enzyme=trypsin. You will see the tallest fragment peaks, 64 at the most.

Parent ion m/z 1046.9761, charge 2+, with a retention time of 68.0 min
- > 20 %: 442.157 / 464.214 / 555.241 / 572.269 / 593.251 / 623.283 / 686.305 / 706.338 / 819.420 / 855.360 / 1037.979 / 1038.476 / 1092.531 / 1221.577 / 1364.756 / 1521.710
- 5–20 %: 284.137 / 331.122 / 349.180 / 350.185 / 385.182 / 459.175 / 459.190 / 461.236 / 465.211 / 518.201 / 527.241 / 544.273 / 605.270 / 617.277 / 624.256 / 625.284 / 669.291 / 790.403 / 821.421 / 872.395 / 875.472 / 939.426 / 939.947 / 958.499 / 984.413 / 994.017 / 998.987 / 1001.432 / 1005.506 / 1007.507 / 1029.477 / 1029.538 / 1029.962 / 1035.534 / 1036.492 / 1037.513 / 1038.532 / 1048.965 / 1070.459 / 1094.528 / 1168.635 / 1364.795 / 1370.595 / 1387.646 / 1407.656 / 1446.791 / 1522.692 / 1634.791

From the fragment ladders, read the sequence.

The precursor m/z of 1046.9761 at charge 2+ translates to a neutral mass of 2091.938 Da.

y series, C-terminal end first, starting from the mass of water plus a proton (19.018):
y? 349.180: +330.162 = a gap, left open
y? 464.214: +115.034 = D
y? 593.251: +129.037 = E
y? 706.338: +113.087 = L/I
y? 819.420: +113.082 = L/I
y? 1005.506: +186.086 = W
y? 1092.531: +87.025 = S
y? 1221.577: +129.046 = E
y? 1407.656: +186.079 = W
y? 1521.710: +114.054 = N
y? 1634.791: +113.081 = L/I
MH+ exceeds the last y ion by 458.15, corresponding to a gap, left open

b ions read from the N-terminal end; the starting point is a proton (1.007):
b? 331.122: +330.115 = a gap, left open
b? 459.190: +128.068 = Q
b? 572.269: +113.079 = L/I
b? 686.305: +114.036 = N
b? 872.395: +186.090 = W
b? 1001.432: +129.037 = E
b? 1387.646: +386.214 = a gap, left open

Sequence with mass gaps: [330.115]QLNWESWLLED[330.162]. L stands for leucine or isoleucine, which have the same mass.

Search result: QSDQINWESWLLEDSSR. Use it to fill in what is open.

330.115 Da is QSD, whose residues add up to 330.118.
330.162 Da is SSR, whose residues add up to 330.165.
Calculated mass 2091.950 Da; observed 2091.938 Da.

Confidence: near certain
Fragment matches: 331.12: b3; 349.18: y3; 442.16: b4-NH3; 459.19: b4; 464.21: y4; 544.27: a5; 555.24: b5-NH3; 572.27: b5; 593.25: y5; 669.29: b6-NH3; 686.31: b6; 706.34: y6; 819.42: y7; 855.36: b7-NH3; 872.40: b7; 939.43: y15^2; 984.41: b8-NH3; 1001.43: b8; 1005.51: y8; 1037.98: p-H2O^2; 1038.48: p-NH3^2; 1070.46: b9-H2O; 1092.53: y9; 1221.58: y10; 1370.60: b11-NH3; 1387.65: b11; 1407.66: y11; 1521.71: y12; 1634.79: y13